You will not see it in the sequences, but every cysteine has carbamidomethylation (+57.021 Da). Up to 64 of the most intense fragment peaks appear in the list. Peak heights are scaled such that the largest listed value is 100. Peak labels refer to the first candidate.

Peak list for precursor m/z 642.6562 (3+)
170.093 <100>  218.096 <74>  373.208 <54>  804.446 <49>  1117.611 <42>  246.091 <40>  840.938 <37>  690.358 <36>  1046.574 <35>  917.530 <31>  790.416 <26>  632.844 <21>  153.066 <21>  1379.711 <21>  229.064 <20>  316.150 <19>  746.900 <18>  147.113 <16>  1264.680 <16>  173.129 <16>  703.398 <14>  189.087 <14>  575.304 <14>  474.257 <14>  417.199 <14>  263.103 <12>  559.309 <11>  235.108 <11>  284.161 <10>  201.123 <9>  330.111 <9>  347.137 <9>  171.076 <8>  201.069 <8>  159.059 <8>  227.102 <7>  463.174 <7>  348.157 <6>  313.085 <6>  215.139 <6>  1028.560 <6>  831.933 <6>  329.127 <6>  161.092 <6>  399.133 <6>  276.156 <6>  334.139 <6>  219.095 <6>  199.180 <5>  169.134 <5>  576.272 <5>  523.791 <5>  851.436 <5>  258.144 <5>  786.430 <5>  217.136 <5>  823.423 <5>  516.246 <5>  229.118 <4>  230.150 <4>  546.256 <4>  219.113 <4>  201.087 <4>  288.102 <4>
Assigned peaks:
147.113,y1
161.092,internal TS-CO
171.076,internal TS-H2O
173.129,internal SL-CO
189.087,internal TS
201.087,internal AE
201.123,internal SL
215.139,internal IT
218.096,a2
219.113,internal FA
227.102,internal PE
229.064,b2-NH3
229.118,y4-NH3++
230.150,internal TK
235.108,internal DF-CO
246.091,b2
258.144,y2-H2O
263.103,internal DF
276.156,y2
316.150,internal SLD
329.127,b3-H2O
330.111,b3-NH3
334.139,internal DFA
347.137,b3
348.157,internal FAE
373.208,y3
417.199,internal TSLD
474.257,y4
523.791,y9++
559.309,y10++
575.304,y5
632.844,y11++
690.358,y12++
703.398,y6
746.900,y13++
786.430,y7-H2O
790.416,y14++
804.446,y7
831.933,y15-H2O++
840.938,y15++
917.530,y8
1028.560,y9-H2O
1046.574,y9
1117.611,y10
1264.680,y11
1379.711,y12
Likeliest peptide: NMTSLDFAEITKTTPEK (confident, 99%)
Modified residues: none | Elemental formula: C83H136N20O30S | Mass error: +0.8 ppm | Backbone bonds with an ion: 15 of 16 | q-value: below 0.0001 | Protein match: Large ribosomal subunit protein uL2 (rplB, P60431) | Position in protein: 15-31 | Precursor neutral mass: 1924.947 Da

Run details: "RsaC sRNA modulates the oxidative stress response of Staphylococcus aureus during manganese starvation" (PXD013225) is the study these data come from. The sample was obtained from Staphylococcus aureus. enzyme=trypsin.